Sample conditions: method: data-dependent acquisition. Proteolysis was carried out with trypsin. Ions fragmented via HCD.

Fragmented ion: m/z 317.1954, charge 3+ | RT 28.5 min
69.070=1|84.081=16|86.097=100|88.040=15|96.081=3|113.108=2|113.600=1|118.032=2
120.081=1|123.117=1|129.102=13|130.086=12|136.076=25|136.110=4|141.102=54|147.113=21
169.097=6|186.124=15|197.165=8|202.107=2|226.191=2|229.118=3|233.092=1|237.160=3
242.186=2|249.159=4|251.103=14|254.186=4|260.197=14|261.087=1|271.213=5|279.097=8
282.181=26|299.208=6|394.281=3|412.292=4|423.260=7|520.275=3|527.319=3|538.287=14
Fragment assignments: y1 +K at 147.11, y2 +L at 260.20, y3 +Y at 423.26, y4 +D at 538.29, b1 +[Carbamidomethyl]-K at 186.12, b2 +L at 299.21, b3 +L at 412.29, b4 +D at 527.32, y1-H2O at 129.10, y1-NH3 at 130.09, y2-H2O at 242.19, y4-H2O at 520.28, b2-NH3 at 282.18, b2-H2O(2+) at 141.10, b3-H2O at 394.28, a2 at 271.21, internal LD at 229.12, internal DY-CO at 251.10, internal DY at 279.10, Imm-K-NH3 at 84.08, Imm-L/I at 86.10, Imm-D at 88.04, Imm-Y at 136.08
Rank 1: [Carbamidomethyl]-KLLDYLK (70%); K[Carbamidomethyl]LLDYLK (20%)
Same sequence; the site is what is uncertain.
Observed mass: 948.564 Da